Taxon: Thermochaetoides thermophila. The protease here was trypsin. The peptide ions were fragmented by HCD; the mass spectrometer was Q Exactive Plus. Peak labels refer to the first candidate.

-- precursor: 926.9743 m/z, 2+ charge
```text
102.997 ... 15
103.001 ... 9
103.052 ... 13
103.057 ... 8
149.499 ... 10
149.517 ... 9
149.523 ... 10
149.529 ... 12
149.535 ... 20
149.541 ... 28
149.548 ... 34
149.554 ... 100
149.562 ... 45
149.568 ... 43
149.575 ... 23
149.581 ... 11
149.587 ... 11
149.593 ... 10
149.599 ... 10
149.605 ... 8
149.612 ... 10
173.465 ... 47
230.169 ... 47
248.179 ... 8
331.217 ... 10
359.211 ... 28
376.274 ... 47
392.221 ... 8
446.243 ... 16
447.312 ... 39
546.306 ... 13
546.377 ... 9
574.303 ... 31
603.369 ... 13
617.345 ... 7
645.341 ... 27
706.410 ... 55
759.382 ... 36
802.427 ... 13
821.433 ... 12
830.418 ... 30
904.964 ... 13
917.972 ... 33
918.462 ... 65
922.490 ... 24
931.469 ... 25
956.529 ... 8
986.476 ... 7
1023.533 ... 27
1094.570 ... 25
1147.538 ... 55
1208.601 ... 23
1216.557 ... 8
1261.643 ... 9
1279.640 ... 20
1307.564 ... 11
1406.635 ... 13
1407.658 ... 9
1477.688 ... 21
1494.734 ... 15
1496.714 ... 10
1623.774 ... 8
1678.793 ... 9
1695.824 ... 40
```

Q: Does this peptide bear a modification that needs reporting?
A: Yes. On the peptide: a TMT 6/10/11-plex tag on the N-terminus, carbamidomethylation on C10 and a TMT 6/10/11-plex tag on K13.

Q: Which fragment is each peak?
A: {"cleaved tag": 230.169, "a1": 331.217, "b1": 359.211, "y1": 376.274, "b2": 446.243, "y2": 447.312, "a3": 546.306, "y3": 546.377, "b3": 574.303, "a4": 617.345, "b4": 645.341, "y4": 706.410, "b5": 759.382, "a6": 802.427, "y5": 821.433, "b6": 830.418, "prec-H2O++": 917.972, "prec-NH3++": 918.462, "y6": 922.490, "b7": 931.469, "y7": 1023.533, "y8": 1094.570, "b9": 1147.538, "y9": 1208.601, "y10-H2O": 1261.643, "y10": 1279.640, "b10": 1307.564, "b11": 1406.635, "b12": 1477.688, "y12": 1494.734}

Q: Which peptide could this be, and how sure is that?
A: (+229.16)-ESQANATTDC(+57.02)VAK(+229.16) (confidence 99%)

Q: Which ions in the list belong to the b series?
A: b1, b2, b3, b4, b5, b6, b7, b9, b10, b11 and b12.